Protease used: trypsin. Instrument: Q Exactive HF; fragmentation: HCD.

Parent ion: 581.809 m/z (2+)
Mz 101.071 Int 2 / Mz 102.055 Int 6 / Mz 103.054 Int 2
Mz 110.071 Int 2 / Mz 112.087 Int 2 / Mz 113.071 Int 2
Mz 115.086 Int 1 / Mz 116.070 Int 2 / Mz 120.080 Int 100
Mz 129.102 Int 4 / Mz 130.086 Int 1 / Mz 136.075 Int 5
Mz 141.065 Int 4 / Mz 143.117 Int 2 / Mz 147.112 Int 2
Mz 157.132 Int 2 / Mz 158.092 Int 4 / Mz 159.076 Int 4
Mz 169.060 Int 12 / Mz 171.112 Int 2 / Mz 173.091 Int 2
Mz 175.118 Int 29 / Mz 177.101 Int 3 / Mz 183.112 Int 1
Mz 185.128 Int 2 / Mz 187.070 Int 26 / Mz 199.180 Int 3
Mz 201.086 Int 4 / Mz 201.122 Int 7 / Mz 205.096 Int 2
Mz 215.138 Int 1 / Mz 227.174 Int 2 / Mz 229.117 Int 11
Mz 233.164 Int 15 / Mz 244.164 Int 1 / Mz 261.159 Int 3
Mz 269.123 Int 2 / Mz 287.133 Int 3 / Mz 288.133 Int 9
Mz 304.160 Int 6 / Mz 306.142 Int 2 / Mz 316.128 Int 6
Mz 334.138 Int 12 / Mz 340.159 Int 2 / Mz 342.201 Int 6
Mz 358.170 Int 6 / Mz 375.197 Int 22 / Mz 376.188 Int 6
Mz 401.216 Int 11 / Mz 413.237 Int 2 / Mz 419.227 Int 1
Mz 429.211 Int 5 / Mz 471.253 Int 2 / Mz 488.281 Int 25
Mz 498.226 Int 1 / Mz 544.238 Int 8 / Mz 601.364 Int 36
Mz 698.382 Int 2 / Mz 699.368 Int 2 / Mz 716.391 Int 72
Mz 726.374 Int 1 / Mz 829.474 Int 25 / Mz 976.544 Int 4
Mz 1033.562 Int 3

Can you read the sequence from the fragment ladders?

The uncharged mass of the precursor at m/z 581.809 (2+) is 1161.603 Da.

Starting from water plus a proton (19.018), the y series reads from the C-terminus:
y1 175.118: +156.100 = R
y2 304.160: +129.042 = E
y3 375.197: +71.037 = A
y4 488.281: +113.084 = L/I
y5 601.364: +113.083 = L/I
y6 716.391: +115.027 = D
y7 829.474: +113.083 = L/I
y8 976.544: +147.070 = F
y9 1033.562: +57.018 = G
From the last y ion up to MH+: 129.05 = E

b series | from N-terminus | start H+ (1.007):
b ion 187.070: +186.063 = tentatively W, or A + D, or E + G, order unknown
b ion 334.138: +147.068 = F

The spectrum is assigned to EGFIDLLAER, calculated mass 1161.603 Da. The masses do not tell L from I, so that choice is not read from the ladders.

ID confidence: 99%
Ion assignments: 102.055 [a1] | 112.087 [imm. R-NH3] | 120.080 [imm. F] | 157.132 [int. LA-CO] | 158.092 [y1-NH3] | 159.076 [a2] | 169.060 [b2-H2O] | 173.091 [int. AE-CO] | 175.118 [y1] | 177.101 [int. GF-CO] | 185.128 [int. LA] | 187.070 [b2] | 199.180 [int. LL-CO] | 201.086 [int. AE] | 201.122 [int. ID-CO] | 205.096 [int. GF] | 227.174 [int. LL] | 229.117 [int. ID] | 233.164 [int. FI-CO] | 261.159 [int. FI] | 287.133 [y2-NH3] | 304.160 [y2] | 306.142 [a3] | 316.128 [b3-H2O] | 334.138 [b3] | 342.201 [int. IDL] | 358.170 [y3-NH3] | 375.197 [y3] | 413.237 [int. DLLA] | 429.211 [b4-H2O] | 471.253 [y4-NH3] | 488.281 [y4] | 544.238 [b5-H2O] | 601.364 [y5] | 698.382 [y6-H2O] | 699.368 [y6-NH3] | 716.391 [y6] | 829.474 [y7] | 976.544 [y8] | 1033.562 [y9]